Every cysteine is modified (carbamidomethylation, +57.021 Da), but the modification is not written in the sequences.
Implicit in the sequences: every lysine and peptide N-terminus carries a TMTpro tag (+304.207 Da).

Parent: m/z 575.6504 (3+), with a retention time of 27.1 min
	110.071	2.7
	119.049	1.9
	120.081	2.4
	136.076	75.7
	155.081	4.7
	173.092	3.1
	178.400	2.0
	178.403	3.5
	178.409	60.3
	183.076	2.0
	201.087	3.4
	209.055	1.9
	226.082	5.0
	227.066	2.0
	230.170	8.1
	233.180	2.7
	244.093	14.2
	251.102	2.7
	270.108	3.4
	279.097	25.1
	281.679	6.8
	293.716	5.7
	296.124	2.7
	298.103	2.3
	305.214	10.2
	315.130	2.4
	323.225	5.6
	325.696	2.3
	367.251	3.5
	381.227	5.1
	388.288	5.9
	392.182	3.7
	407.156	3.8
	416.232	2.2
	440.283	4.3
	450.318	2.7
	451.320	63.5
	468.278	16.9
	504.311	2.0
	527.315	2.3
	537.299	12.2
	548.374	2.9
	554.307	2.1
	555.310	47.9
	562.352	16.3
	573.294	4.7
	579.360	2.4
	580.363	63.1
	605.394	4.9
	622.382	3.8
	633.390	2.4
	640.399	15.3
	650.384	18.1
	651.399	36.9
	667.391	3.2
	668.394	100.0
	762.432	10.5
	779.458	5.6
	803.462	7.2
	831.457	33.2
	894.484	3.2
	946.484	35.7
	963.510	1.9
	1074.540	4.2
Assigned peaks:
- y1+ +K, 451.32
- y2+ +E, 580.36
- y3+ +A, 651.40
- y4+ +Q, 779.46
- y5+ +D, 894.48
- b1+ +Y, 468.28
- b2+ +S, 555.31
- b3+ +L, 668.39
- b4+ +Y, 831.46
- b5+ +D, 946.48
- b6+ +Q, 1074.54
- y2-H2O+, 562.35
- y2-H2O++, 281.68
- y3-H2O+, 633.39
- y4-NH3+, 762.43
- y4-H2O++, 381.23
- b2-H2O+, 537.30
- b3-H2O+, 650.38
- a1+, 440.28
- a2+, 527.32
- a3+, 640.40
- a4+, 803.46
- int AE-CO, 173.09
- int AE-H2O, 183.08
- int AE, 201.09
- int DQ, 244.09
- int YD-CO, 251.10
- int YD, 279.10
- int DQA, 315.13
- int LYD, 392.18
- int YDQ, 407.16
- imm Y, 136.08
- cleaved tag, 305.21
Candidates, best first:
1. YSLYDQAEK, high
Chemical formula: C66[13C]14H123N13[15N]4O24
Precursor error: +0.9 ppm
Explained intensity: 80%
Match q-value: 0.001
Taxon: Homo sapiens
Precursor neutral mass: 1723.929 Da
Termini: one end was not made by the enzyme
Order not fixed by the main ion series: none

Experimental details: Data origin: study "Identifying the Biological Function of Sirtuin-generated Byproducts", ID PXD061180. In terms of species, the sample is from Homo sapiens. Sample conditions: strain: HCT116; material: cell lysate; extract: soluble fraction after 48-58 °C heat gradient; multiplexed treatments: water control, O-acetyl-ADP-ribose, ADP-ribose, nicotinamide, NAD, AMP (1 mM each). Protease used: trypsin. How were the spectra acquired? On Orbitrap Fusion Lumos, using HCD.